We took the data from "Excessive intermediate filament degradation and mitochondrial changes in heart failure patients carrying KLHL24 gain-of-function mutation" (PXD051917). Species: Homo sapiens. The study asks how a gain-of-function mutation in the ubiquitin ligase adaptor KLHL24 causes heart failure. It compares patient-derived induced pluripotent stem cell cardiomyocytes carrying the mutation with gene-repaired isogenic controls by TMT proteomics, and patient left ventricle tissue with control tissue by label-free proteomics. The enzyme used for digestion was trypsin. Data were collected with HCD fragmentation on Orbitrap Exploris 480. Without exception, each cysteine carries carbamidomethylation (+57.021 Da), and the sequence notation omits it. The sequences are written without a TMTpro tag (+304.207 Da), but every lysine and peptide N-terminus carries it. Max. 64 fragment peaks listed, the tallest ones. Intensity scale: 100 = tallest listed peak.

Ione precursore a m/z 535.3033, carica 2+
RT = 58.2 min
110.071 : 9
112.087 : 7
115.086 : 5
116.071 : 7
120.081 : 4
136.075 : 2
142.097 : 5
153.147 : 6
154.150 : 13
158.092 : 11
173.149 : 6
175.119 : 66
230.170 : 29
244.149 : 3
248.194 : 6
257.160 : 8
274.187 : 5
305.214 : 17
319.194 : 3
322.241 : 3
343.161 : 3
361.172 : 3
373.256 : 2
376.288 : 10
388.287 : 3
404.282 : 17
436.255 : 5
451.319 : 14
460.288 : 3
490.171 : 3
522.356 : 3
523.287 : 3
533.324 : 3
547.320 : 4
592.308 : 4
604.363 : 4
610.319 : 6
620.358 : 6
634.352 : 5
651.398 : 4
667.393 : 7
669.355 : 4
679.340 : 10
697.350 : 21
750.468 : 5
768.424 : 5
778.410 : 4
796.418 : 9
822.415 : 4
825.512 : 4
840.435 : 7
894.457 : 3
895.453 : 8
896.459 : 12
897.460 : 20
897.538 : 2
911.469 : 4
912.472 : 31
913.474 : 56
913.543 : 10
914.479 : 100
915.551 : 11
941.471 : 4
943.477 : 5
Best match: MSSSVVR (near certain)
Modifications: only the fixed ones
Formula: C38[13C]7H81N11[15N]2O14S
Calculated mass: 1068.5922 Da
Matched intensity: 30%
Bonds covered: 6 of 6
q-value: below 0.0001
Source protein: A-kinase anchor protein 13 (AKAP13, Q12802)
Location: 2129-2135
Observed mass: 1068.592 Da
Order not fixed by the main ion series: none
Explained peaks: 175.119 is y1; 697.350 is b4; 305.214 is tag ion; 158.092 is y1-NH3; 679.340 is b4-H2O; 796.418 is b5; 257.160 is y2-NH3; 112.087 is imm R-NH3; 610.319 is b3; 768.424 is a5; 634.352 is y6; 436.255 is b1; 274.187 is y2; 669.355 is a4; 547.320 is y5; 592.308 is b3-H2O; 778.410 is b5-H2O; 361.172 is int SSSV; 523.287 is b2; 460.288 is y4; 373.256 is y3